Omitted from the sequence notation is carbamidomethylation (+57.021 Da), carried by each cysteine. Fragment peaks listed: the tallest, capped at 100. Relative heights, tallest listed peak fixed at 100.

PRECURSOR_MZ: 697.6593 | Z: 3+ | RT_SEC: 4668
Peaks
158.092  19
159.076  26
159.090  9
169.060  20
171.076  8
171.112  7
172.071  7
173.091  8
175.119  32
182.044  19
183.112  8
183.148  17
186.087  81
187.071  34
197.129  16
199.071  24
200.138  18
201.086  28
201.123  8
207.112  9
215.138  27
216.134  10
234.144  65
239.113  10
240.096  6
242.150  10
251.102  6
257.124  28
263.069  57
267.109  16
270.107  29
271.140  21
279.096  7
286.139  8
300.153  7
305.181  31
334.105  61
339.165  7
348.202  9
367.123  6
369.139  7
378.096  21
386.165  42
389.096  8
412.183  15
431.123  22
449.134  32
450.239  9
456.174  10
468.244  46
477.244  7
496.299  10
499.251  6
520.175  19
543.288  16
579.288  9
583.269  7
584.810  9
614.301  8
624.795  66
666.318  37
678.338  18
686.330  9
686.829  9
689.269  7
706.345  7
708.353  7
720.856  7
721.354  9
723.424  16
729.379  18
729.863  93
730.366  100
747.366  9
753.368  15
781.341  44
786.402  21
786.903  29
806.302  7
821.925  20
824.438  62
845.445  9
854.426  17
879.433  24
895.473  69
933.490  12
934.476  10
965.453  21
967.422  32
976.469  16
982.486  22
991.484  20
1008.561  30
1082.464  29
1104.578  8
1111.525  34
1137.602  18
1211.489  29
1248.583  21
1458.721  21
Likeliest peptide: ADM[Oxidation]DALPIHEQTGLDYASK
Estimated probability: 99%
Other candidates: none
Theoretical neutral mass: 2089.9626 Da
Precursor error: -3.1 ppm
Share of listed intensity explained: 47%
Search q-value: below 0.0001
Protein match: Amidohydrolase family protein (SPO2808, Q5LPP0)
Position in protein: 78-96
Protein's organism: Ruegeria pomeroyi
Labelled peaks: 159.076 [a2], 169.060 [b2-18], 187.071 [b2], 216.134 [y2-18], 234.144 [y2], 270.107 [b3-64], 286.139 [internal GLD], 300.153 [internal DAL], 305.181 [y3], 334.105 [b3], 348.202 [internal PIH], 378.096 [internal DM[Oxidation]D], 431.123 [b4-18], 449.134 [b4], 450.239 [y4-18], 456.174 [b5-64], 468.244 [y4], 477.244 [internal PIHE], 520.175 [b5], 583.269 [y5], 624.795 [y11^2], 678.338 [y6-18], 720.856 [y13-18^2], 721.354 [y13-17^2], 729.863 [y13^2], 730.366 [y13^2 iso1], 753.368 [y7], 786.402 [y14^2], 786.903 [y14^2 iso1], 821.925 [y15^2], 854.426 [y8], 879.433 [y16^2], 965.453 [y9-17], 982.486 [y9], 1111.525 [y10], 1248.583 [y11], 1458.721 [y13]

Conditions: The study's record names Alteromonas macleodii and Ruegeria pomeroyi DSS-3. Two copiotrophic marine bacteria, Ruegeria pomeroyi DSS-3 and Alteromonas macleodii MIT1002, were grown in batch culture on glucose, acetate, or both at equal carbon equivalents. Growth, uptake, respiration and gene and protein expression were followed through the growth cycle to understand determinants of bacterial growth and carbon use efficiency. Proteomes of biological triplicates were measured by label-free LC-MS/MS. The sample: strain: DSS-3; material: cells; medium: acetate. The peptides come from proteins digested with trypsin. Instrument used: Orbitrap Fusion.